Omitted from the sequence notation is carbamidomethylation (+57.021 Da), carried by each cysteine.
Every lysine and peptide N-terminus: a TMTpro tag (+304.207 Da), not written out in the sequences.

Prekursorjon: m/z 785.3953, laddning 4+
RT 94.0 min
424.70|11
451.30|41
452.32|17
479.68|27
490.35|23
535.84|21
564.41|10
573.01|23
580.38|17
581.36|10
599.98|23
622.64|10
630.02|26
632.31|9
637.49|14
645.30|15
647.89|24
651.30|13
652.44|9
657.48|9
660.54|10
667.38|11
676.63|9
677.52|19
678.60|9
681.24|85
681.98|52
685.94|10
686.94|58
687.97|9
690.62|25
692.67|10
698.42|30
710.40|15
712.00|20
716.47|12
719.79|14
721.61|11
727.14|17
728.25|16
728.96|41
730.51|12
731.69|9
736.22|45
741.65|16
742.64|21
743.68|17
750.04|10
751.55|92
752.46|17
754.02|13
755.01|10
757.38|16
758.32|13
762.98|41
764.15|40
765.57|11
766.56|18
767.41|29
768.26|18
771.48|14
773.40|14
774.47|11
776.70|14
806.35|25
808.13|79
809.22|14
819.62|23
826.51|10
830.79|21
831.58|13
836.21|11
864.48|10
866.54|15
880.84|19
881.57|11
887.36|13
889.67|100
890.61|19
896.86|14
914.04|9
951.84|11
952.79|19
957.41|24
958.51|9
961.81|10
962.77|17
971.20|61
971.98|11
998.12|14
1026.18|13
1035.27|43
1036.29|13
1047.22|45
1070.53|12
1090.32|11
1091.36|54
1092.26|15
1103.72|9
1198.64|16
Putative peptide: EFESCIQYYLENNWLQHEK - high
PTMs: only the fixed ones; Chemical formula: C130[13C]14H210N30[15N]4O42S; Calculated monoisotopic mass: 3137.5414 Da; Bonds covered: 11 of 18; Source protein: Small ribosomal subunit protein mS29 (DAP3, P51398); Protein positions: 352-370; Precursor neutral mass: 3137.552 Da; Order not shown by the fragments: E1-E3, S4-C5, W14-H17
What each peak is: {"451.30": "y1+", "452.32": "y1+ 13C", "580.38": "y2+", "686.94": "y8++", "710.40": "b3+", "751.55": "y9++", "762.98": "b9++", "808.13": "y10++", "819.62": "b10++", "889.67": "y11++", "957.41": "b5+", "971.20": "y12++", "998.12": "b13++", "1035.27": "y13++", "1070.53": "b6+", "1091.36": "b14++ or y14++", "1198.64": "b7+"}

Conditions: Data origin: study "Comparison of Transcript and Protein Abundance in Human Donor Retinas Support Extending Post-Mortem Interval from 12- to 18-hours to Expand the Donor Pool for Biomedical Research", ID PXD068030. The material is from Homo sapiens. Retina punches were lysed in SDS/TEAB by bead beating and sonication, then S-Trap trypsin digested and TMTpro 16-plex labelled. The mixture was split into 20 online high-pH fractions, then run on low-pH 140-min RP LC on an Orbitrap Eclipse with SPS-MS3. Recorded for this sample: material: retina (macular punch inferior to fovea); mixed in multiplex: post-mortem interval 12 h and 18 h, 7 donors; fraction: high pH fraction 30% acetonitrile. Protease used: trypsin. The mass spectrometer used was Orbitrap Eclipse, with CID as the fragmentation method. Low-resolution MS/MS; allow 0.5 m/z on fragment masses.